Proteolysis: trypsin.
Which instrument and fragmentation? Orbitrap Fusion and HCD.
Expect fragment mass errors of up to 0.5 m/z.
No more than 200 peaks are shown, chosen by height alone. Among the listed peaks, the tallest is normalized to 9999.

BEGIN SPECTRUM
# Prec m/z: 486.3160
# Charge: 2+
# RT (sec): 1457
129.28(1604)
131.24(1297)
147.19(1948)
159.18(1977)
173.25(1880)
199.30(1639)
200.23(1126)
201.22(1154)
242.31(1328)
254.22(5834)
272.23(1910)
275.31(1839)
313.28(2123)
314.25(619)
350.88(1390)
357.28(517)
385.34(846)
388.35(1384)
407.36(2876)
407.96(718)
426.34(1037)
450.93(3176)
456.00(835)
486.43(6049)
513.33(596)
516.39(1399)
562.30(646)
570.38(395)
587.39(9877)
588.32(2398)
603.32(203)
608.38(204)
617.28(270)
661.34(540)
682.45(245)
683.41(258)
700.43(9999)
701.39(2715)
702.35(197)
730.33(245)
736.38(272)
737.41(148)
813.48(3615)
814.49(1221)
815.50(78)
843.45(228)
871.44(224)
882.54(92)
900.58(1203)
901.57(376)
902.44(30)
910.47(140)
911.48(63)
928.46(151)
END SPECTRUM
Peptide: ASLLAQLKK
ID confidence: 0.99
PTMs: none; Mass error: -0.1 ppm; Intensity explained: 71%; Cleavages seen: 8 of 8; Precursor neutral mass: 970.617 Da
Fragment annotation: 131.24 a2, 147.19 y1, 159.18 b2, 254.22 b3-18, 272.23 b3, 275.31 y2, 350.88 y6(2+), 357.28 a4, 385.34 b4, 388.35 y3, 407.36 y7(2+), 450.93 y8(2+), 516.39 y4, 570.38 y5-17, 587.39 y5, 588.32 y5+i, 682.45 y6-18, 683.41 y6-17, 700.43 y6, 701.39 y6+i, 813.48 y7, 814.49 y7+i, 900.58 y8, 901.57 y8+i